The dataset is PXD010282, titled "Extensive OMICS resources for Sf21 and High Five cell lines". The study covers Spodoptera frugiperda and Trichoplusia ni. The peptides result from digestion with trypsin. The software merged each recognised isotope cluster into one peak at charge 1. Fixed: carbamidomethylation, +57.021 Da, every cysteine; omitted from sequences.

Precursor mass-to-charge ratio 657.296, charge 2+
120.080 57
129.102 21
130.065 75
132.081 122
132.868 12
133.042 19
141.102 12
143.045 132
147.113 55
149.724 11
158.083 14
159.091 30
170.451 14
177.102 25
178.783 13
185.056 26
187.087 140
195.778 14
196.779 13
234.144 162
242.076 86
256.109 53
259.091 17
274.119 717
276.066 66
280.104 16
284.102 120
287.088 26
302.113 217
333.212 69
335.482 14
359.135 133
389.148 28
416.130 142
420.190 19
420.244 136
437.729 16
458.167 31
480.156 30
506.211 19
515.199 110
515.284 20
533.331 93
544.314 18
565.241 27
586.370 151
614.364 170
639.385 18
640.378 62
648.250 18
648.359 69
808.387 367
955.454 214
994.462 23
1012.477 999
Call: DWGFCDLSVSK [0.99]
Theoretical neutral mass: 1312.5758 Da
Intensity explained: 69%
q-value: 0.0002
From protein: Ribonuclease P protein subunit p30 (LOC113500773, A0A7E5WBA4)
Protein positions: 5-15
Measured neutral mass: 1312.577 Da
Stretches of unproven order: D1-W2
Peak annotations:
120.080 57 imm. F
129.102 21 y_1-18
130.065 75 none
132.081 122 none
132.868 12 none
133.042 19 imm. C(cam)
141.102 12 none
143.045 132 none
147.113 55 y_1
149.724 11 none
158.083 14 none
159.091 30 imm. W
170.451 14 none
177.102 25 none
178.783 13 none
185.056 26 none
187.087 140 none
195.778 14 none
196.779 13 none
234.144 162 y_2
242.076 86 none
256.109 53 none
259.091 17 none
274.119 717 a_2
276.066 66 int(CD)
280.104 16 none
284.102 120 b_2-18
287.088 26 none
302.113 217 b_2
333.212 69 y_3
335.482 14 none
359.135 133 b_3
389.148 28 int(CDL)
416.130 142 none
420.190 19 none
420.244 136 y_4
437.729 16 none
458.167 31 none
480.156 30 int(GFCD)
506.211 19 b_4
515.199 110 none
515.284 20 none
533.331 93 y_5
544.314 18 none
565.241 27 none
586.370 151 none
614.364 170 none
639.385 18 none
640.378 62 none
648.250 18 none
648.359 69 y_6
808.387 367 y_7
955.454 214 y_8
994.462 23 y_9-18
1012.477 999 y_9